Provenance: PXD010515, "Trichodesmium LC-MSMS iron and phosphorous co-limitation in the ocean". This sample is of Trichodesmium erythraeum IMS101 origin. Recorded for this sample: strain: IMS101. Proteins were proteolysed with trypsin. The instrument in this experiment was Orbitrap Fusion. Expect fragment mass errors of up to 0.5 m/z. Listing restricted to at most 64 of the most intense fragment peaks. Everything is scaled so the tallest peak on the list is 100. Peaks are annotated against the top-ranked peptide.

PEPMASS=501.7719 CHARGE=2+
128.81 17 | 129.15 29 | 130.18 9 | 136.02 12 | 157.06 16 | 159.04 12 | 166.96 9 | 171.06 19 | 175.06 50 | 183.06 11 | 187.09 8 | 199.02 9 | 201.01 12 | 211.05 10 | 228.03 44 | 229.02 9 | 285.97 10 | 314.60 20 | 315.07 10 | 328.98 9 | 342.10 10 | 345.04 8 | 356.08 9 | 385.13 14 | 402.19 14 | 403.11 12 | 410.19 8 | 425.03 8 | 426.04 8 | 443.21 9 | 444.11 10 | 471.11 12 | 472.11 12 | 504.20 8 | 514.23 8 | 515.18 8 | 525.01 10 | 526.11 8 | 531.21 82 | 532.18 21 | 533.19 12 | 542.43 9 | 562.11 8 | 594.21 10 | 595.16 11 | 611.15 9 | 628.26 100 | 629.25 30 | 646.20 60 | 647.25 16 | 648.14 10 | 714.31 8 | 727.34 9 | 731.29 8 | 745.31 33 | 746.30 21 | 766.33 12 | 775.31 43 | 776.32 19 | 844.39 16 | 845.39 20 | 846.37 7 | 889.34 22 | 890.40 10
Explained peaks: {"157.06": "y1-H2O", "175.06": "y1", "211.05": "b2-NH3", "228.03": "b2", "314.60": "y5(2+)", "385.13": "y3-NH3", "402.19": "y3", "514.23": "y4-NH3", "531.21": "y4", "532.18": "y4 M+1", "628.26": "y5", "629.25": "y5 M+1", "714.31": "b6", "775.31": "y6", "776.32": "y6 M+1", "889.34": "y7", "890.40": "y7 M+1"}
Best candidate: INFPELNR
P(correct): 99%
Alternatives: n/a
Modified residues: none | Elemental formula: C45H71N13O13 | Matched intensity: 46% | Protein match: heme oxygenase (biliverdin-producing) (Tery_0335, Q119L5) | Taxon: Trichodesmium erythraeum | Measured neutral mass: 1001.529 Da